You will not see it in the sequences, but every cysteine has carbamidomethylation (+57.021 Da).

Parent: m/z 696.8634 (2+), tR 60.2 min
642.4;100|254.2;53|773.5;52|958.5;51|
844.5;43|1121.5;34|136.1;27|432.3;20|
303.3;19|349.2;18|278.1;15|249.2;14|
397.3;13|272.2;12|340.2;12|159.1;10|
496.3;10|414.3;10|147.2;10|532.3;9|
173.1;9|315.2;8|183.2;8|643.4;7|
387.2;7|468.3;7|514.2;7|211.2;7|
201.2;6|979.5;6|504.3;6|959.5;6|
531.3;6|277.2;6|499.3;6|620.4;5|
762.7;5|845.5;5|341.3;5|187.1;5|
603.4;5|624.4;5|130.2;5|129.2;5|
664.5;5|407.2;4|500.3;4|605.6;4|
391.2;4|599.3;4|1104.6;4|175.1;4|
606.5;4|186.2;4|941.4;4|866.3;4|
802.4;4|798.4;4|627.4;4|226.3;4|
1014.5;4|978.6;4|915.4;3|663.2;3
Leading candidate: ASIYNAMPIEGVK
Assignment confidence: favoured
Alternative assignments: ASIYNAMPLEGVK (outside chance)
Measured neutral mass: 1391.712 Da
Peaks accounted for (first sequence):
147.2 y1
303.3 y3
432.3 y4
642.4 y6
773.5 y7
387.2 y7^2
844.5 y8
958.5 y9
1121.5 y10
159.1 b2
272.2 b3
620.4 b6
129.2 y1-H2O
130.2 y1-NH3
414.3 y4-H2O
624.4 y6-H2O
941.4 y9-NH3
1104.6 y10-NH3
254.2 b3-H2O
531.3 b5-H2O
532.3 b5-NH3
603.4 b6-NH3
407.2 a4
136.1 Y immonium
643.4 y6 M+1
845.5 y8 M+1
959.5 y9 M+1

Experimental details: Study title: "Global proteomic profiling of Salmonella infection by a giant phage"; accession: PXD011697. Origin (species): Salmonella phage SPN3US. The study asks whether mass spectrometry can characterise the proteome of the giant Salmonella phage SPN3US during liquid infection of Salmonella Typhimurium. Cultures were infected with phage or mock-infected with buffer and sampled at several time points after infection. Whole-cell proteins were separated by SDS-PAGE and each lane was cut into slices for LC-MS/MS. Digest: trypsin. Instrument | Orbitrap Fusion Lumos. Fragments were measured at unit resolution, so match them within 0.5 m/z.